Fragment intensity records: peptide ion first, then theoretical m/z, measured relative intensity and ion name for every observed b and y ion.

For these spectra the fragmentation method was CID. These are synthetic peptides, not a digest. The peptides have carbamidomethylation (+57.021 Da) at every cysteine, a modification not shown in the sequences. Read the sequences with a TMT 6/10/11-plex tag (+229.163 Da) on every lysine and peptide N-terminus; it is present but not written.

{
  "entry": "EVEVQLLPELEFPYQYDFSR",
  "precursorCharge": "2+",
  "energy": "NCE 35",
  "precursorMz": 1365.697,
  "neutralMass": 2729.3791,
  "mz_array": [1916.943, 1803.859, 1690.775, 1655.909, 1593.722, 1508.841, 1464.679, 1379.798, 1351.595, 1266.714, 1222.553, 1137.672, 1075.484, 1040.619, 978.432, 927.535, 815.368, 814.451, 687.310, 686.392, 587.324, 524.246, 458.281, 409.219],
  "intensity_array": [9, 19, 100, 7, 2, 6, 10, 1, 3, 5, 19, 1, 21, 67, 2, 61, 13, 44, 6, 18, 21, 1, 5, 3],
  "annotation": ["y15", "y14", "y13", "b12", "y12", "b11", "y11", "b10", "y10", "b9", "y9", "b8", "y8", "b7", "y7", "b6", "y6", "b5", "y5", "b4", "b3", "y4", "b2", "y3"]
}

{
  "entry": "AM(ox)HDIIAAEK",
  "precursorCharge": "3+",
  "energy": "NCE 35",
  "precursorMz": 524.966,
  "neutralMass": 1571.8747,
  "mz_array": [926.497, 873.561, 813.413, 760.477, 700.329, 647.393, 599.310, 585.302, 576.355, 534.789, 505.318, 499.271, 494.797, 463.752, 448.243, 437.284, 407.210, 380.742, 376.276, 350.668, 324.200, 293.154],
  "intensity_array": [2, 2, 5, 22, 5, 59, 32, 6, 50, 30, 42, 75, 2, 73, 2, 1, 100, 4, 34, 28, 1, 1],
  "annotation": ["b6", "y6", "b5", "y5", "b4", "y4", "b9++", "b3", "y3", "b8++", "y2", "b7++", "y7++", "b6++", "b2", "y6++", "b5++", "y5++", "y1", "b4++", "y4++", "b3++"]
}

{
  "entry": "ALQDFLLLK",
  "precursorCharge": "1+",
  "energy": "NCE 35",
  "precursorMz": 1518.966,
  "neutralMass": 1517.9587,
  "mz_array": [1218.766, 1143.698, 1105.682, 1030.613, 977.623, 917.529, 862.596, 804.445, 715.528, 657.377, 602.444, 542.350, 489.360],
  "intensity_array": [12, 77, 6, 100, 8, 68, 47, 41, 6, 49, 11, 5, 7],
  "annotation": ["y8", "b8", "y7", "b7", "y6", "b6", "y5", "b5", "y4", "b4", "y3", "b3", "y2"]
}

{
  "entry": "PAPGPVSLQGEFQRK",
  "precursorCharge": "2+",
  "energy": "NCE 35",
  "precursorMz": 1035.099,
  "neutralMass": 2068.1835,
  "mz_array": [1742.975, 1693.922, 1671.938, 1574.885, 1537.821, 1517.864, 1420.811, 1409.763, 1321.743, 1262.694, 1234.711, 1133.652, 1121.626, 1076.630, 993.568, 948.572, 936.546, 871.991, 847.465, 836.473, 835.488, 807.504, 787.946, 759.435, 748.456, 661.375, 660.435, 649.387, 617.859, 552.334, 532.377, 495.313, 398.260, 376.276, 327.223],
  "intensity_array": [9, 11, 100, 8, 4, 17, 3, 3, 20, 16, 9, 2, 6, 9, 21, 14, 4, 5, 15, 59, 8, 18, 2, 6, 8, 1, 4, 1, 1, 7, 3, 2, 37, 13, 1],
  "annotation": ["y14", "b14", "y13", "y12", "b13", "y11", "y10", "b12", "y9", "b11", "y8", "b10", "y7", "b9", "y6", "b8", "y5", "y14++", "b14++", "y13++", "b7", "y4", "y12++", "y11++", "b6", "y9++", "y3", "b5", "y8++", "b4", "y2", "b3", "b2", "y1", "b1"]
}